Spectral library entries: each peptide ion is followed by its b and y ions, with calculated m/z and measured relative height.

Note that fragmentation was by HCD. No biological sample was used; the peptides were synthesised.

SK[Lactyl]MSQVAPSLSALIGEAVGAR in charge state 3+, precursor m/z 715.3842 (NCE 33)
175.119/73 y1
246.156/43 y2
288.155/189 b2
303.178/124 y3
402.246/79 y4
402.700/41 b7++
419.196/104 b3
451.226/26 b8++
473.283/163 y5
494.742/11 b9++
506.228/31 b4
551.284/13 b10++
594.800/10 b11++
602.326/178 y6
634.286/92 b5
659.347/999 y7
670.880/14 y14++
733.355/178 b6
772.431/533 y8
804.392/349 b7
885.515/284 y9
901.445/21 b8
956.552/139 y10
988.477/31 b9
1043.584/209 y11
1101.561/19 b10
1156.668/34 y12
1243.700/34 y13
1259.630/53 b12
1340.753/139 y14
1372.714/16 b13
1411.790/15 y15

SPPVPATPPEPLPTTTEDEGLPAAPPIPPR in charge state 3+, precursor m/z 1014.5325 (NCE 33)
175.119/115 y1
185.092/66 b2
272.172/20 y2
282.145/142 b3
338.711/165 y6++
369.224/333 y3
381.213/183 b4
458.274/30 y9++
549.303/30 b6
579.361/89 y5
650.351/189 b7
676.414/450 y6
747.451/75 y7
818.488/48 y8
915.541/999 y9
973.499/65 b10
1028.625/29 y10
1085.647/110 y11
1183.636/179 b12
1196.623/54 y23++
1214.689/39 y12
1329.716/45 y13
1458.759/28 y14
1559.806/15 y15

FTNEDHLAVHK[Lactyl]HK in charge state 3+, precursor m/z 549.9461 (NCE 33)
147.113/234 y1
249.123/276 b2
284.172/348 y2
311.177/81 y4++
360.711/70 y5++
363.166/19 b3
372.651/26 b6++
396.230/17 y6++
452.772/31 y7++
484.288/290 y3
521.301/415 y8++
578.815/212 y9++
607.236/25 b5
621.347/380 y4
643.336/154 y10++
682.833/122 b11++
700.357/999 y11++
720.415/454 y5
744.295/56 b6
750.881/847 y12++
791.452/592 y6
857.379/32 b7
904.536/326 y7
1027.484/37 b9
1041.595/107 y8
1156.622/61 y9
1164.543/19 b10
1285.665/16 y10

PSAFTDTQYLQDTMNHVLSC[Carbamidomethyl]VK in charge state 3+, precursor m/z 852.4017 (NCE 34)
136.075/593 immonium Y
147.113/538 y1
185.092/755 b2
246.181/145 y2
256.129/999 b3
403.198/180 b4
406.212/154 y3
493.244/548 y4
594.797/131 y10++
606.328/671 y5
619.272/348 b6
652.310/114 y11++
705.396/398 y6
716.340/87 y12++
720.320/60 b7
772.882/103 y13++
842.455/294 y7
848.378/276 b8
854.413/193 y14++
925.904/95 b16++
956.498/358 y8
968.966/127 y16++
1011.442/109 b9
1026.480/92 y17++
1077.004/204 y18++
1087.539/214 y9
1124.526/81 b10
1150.538/69 y19++
1188.586/362 y10
1303.613/594 y11
1431.672/561 y12
1544.756/388 y13
1707.819/167 y14

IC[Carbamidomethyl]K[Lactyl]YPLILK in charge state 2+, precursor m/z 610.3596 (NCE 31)
147.113/820 y1
260.197/443 y2
292.213/60 y5++
367.681/35 b5++
373.281/175 y3
473.802/35 y7++
583.418/955 y5
746.481/999 y6
946.597/791 y7
960.522/11 b7

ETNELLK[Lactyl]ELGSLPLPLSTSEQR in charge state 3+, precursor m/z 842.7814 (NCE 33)
175.119/372 y1
231.098/54 b2
303.178/145 y2
345.140/60 b3
432.220/36 y3
450.737/78 b7++
459.238/216 y8++
474.183/37 b4
519.252/45 y4
564.306/33 y10++
587.267/115 b5
620.300/57 y5
700.351/112 b6
700.369/112 b12++
707.332/377 y6
820.416/173 y7
900.467/131 b7
917.469/971 y8
1029.510/143 b8
1127.605/999 y10
1142.594/46 b9
1176.613/106 b21++

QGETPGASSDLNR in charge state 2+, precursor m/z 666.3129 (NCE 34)
175.119/999 y1
186.087/87 b2
289.162/264 y2
402.246/168 y3
762.374/67 y7
1017.496/203 y10